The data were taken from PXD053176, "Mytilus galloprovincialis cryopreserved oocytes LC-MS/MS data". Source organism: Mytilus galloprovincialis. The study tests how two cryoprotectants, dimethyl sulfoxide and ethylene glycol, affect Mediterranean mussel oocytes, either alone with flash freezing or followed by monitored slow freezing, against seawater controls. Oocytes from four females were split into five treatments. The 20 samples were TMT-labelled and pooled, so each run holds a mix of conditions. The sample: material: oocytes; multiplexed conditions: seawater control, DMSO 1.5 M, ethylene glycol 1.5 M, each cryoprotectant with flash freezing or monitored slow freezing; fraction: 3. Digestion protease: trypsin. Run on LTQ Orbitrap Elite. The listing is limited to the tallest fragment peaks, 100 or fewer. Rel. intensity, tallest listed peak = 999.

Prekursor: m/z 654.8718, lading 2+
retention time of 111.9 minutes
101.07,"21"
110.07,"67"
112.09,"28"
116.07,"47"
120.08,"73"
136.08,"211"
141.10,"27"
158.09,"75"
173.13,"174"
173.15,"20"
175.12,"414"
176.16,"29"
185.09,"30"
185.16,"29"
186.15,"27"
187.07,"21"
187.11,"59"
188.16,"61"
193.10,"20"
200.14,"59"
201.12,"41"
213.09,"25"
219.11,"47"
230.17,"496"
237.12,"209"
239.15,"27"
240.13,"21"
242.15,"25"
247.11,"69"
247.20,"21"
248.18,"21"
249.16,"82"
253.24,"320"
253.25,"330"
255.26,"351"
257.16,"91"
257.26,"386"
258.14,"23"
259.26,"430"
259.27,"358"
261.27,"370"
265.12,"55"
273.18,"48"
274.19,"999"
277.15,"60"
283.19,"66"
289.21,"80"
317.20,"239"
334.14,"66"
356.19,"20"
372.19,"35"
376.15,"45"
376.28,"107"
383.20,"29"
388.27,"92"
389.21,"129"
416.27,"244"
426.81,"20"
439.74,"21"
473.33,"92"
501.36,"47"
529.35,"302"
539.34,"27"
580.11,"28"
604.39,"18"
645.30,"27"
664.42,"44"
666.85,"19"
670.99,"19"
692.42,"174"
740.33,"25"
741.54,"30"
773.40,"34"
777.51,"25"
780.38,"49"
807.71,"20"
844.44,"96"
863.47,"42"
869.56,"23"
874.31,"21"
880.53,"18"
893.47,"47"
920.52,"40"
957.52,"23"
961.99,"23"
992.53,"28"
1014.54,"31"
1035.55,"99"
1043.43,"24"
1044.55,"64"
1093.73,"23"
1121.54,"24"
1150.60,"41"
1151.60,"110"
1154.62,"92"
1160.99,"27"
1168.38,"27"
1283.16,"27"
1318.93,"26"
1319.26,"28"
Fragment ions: 112.09 immonium R-NH3, 136.08 immonium Y, 158.09 y1-NH3, 175.12 y1, 230.17 cleaved tag, 257.16 y2-NH3, 274.19 y2, 289.21 a1, 317.20 b1, 372.19 y3-NH3, 388.27 a2, 389.21 y3, 416.27 b2, 501.36 a3, 529.35 b3, 664.42 a4, 692.42 b4, 780.38 y6, 893.47 y7, 920.52 b6, 992.53 y8, 1035.55 b7
First choice: [TMT6plex]-SVIYIDDVR
Conf.: almost certain, 99%
Chemical formula: C56[13C]4H98N13[15N]O18; Monoisotopic mass: 1307.7288 Da; Precursor error: +0.2 ppm; Intensity explained: 41%; Species: Mytilus galloprovincialis; Order not shown by the fragments: I5-D6